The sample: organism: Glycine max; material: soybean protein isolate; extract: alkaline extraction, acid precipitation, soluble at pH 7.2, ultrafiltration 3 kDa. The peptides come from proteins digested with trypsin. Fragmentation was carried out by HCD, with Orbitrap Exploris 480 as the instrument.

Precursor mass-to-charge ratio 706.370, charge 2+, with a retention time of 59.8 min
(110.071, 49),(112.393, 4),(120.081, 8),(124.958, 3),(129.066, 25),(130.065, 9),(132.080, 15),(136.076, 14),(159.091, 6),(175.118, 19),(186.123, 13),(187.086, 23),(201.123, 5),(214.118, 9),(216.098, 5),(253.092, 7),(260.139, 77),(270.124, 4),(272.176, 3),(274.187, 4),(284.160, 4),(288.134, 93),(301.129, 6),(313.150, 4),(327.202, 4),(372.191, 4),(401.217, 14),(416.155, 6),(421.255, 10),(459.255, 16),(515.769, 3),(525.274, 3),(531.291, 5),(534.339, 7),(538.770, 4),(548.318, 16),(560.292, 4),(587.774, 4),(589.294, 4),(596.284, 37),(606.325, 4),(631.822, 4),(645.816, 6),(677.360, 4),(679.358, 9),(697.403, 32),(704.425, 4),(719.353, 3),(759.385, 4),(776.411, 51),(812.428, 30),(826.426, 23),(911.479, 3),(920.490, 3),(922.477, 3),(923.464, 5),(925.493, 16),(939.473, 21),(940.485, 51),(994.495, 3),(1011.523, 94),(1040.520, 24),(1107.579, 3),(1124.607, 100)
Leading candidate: TWLAQDYLFVR, 99%
Modified residues: none | Elemental formula: C68H98N16O17 | Theoretical neutral mass: 1410.7296 Da | Bond coverage: 9 of 10 | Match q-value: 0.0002 | Measured neutral mass: 1410.725 Da
Assignments: [(175.118, "y1"), (274.187, "y2"), (421.255, "y3"), (534.339, "y4"), (697.403, "y5"), (812.428, "y6"), (940.485, "y7"), (1011.523, "y8"), (1124.607, "y9"), (288.134, "b2"), (401.217, "b3"), (922.477, "y7-18"), (923.464, "y7-17"), (994.495, "y8-17"), (1107.579, "y9-17"), (270.124, "b2-18"), (260.139, "a2"), (120.081, "imm(F)"), (136.076, "imm(Y)"), (159.091, "imm(W)")]